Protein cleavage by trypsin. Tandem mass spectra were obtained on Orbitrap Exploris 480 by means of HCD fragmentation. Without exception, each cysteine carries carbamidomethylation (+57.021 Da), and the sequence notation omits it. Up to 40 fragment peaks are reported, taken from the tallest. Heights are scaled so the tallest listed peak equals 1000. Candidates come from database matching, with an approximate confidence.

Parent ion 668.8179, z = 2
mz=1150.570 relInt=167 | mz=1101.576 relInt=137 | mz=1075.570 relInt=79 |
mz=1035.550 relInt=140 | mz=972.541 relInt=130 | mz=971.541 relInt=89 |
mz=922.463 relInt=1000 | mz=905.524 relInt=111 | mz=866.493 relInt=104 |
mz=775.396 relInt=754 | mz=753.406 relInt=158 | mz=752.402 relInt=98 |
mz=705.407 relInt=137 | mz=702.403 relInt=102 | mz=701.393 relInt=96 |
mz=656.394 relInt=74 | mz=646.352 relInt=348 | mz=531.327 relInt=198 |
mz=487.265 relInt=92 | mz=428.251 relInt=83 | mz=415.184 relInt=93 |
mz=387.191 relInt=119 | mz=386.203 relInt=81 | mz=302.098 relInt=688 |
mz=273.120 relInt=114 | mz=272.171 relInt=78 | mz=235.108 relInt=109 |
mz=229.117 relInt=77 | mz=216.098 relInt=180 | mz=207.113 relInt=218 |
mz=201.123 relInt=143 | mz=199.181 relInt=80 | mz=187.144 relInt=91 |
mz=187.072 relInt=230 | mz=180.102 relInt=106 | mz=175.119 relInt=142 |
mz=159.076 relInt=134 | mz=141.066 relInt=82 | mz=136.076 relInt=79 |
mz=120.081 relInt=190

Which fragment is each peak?
922.46 y8+
775.40 y7+
302.10 b3+
646.35 y6+
187.07 b2+
531.33 y5+
120.08 F immonium
1150.57 y10+
201.12 int DL-CO
175.12 y1+
1035.55 y9+
159.08 a2+
387.19 a4+
415.18 b4+
229.12 int DL

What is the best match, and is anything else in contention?
GEDLFEDSGVIR
Conf.: 0.90

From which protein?
Peptidyl-prolyl cis-trans isomerase FKBP5 (Fkbp5, Q64378), residues 139 to 150.

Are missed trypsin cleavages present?
There are none.

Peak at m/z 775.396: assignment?
Peak at m/z 775.396, assigned y7+: the last 7 residues (EDSGVIR), charge 1+.